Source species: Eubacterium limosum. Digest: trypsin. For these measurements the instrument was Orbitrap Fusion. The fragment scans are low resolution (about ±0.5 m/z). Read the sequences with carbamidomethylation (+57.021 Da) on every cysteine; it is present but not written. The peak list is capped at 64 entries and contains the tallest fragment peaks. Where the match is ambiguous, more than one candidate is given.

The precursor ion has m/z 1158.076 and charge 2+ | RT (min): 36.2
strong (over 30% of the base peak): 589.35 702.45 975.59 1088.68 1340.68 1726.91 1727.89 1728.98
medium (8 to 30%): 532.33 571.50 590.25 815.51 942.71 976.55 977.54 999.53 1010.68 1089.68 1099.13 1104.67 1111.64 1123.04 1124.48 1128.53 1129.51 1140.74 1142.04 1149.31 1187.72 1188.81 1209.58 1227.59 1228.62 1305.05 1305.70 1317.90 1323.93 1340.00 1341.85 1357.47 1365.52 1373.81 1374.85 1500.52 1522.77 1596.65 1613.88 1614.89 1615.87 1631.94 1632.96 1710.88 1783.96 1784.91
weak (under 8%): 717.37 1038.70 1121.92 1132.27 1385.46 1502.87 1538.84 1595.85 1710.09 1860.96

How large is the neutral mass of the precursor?
2314.137 Da, the result of (m/z minus 1.00728) times 2.

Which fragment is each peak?
532.33 y6
589.35 y7
702.45 y8
815.51 y9
975.59 y10
1088.68 y11
1187.72 y12
1373.81 y14
1502.87 y15
1631.94 y16
999.53 b9
1128.53 b10
1227.59 b11
1340.68 b12
1613.88 b14
1726.91 b15
1783.96 b16
1111.64 b10-17
1209.58 b11-18
1595.85 b14-18
1710.09 b15-17
1149.31 prec-18(2+)
590.25 y7 M+1
976.55 y10 M+1
1089.68 y11 M+1
1188.81 y12 M+1
1341.85 b12 M+1
1374.85 y14 M+1
1614.89 b14 M+1
1632.96 y16 M+1
1727.89 b15 M+1
1784.91 b16 M+1

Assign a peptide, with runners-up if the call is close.
DINLEVEEGEVICIIGPSGSGK, 0.99

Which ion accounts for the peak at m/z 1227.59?
You are looking at b11 at m/z 1227.59, which corresponds to the first 11 residues (DINLEVEEGEV), charge 1+.